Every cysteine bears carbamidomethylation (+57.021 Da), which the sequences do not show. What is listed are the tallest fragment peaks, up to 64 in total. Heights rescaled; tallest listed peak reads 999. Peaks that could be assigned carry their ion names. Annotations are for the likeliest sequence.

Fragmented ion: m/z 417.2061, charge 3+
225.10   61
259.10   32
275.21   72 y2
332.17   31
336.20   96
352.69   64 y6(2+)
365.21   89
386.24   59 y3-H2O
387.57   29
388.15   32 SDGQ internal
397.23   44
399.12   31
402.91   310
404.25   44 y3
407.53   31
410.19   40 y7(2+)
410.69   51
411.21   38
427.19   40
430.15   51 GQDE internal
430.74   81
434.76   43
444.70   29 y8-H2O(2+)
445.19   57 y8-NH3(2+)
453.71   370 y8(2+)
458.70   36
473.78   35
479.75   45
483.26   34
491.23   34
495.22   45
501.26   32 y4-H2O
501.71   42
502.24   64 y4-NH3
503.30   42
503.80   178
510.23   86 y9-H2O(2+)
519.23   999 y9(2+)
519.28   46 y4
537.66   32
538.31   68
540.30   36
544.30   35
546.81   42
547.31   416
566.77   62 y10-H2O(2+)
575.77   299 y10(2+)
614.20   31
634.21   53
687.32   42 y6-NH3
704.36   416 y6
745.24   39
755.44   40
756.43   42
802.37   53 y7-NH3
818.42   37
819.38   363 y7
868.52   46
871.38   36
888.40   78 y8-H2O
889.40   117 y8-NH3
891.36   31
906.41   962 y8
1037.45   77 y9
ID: VIMSDGQDEKK
Posterior probability: 0.99
Lower-ranked matches: none close
Calculated mass: 1248.6020 Da | Error: -4.4 ppm | Intensity explained: 65% | Bonds covered: 8 of 10 | Precursor neutral mass: 1248.596 Da

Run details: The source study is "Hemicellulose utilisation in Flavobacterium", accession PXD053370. The sample was obtained from Flavobacterium sp. F52. Conditions of this sample: strain: DSM2064 (UW101); material: whole cells; medium: minimal A medium with xyloglucan. Protease for the digest: trypsin. Spectra from Orbitrap Fusion.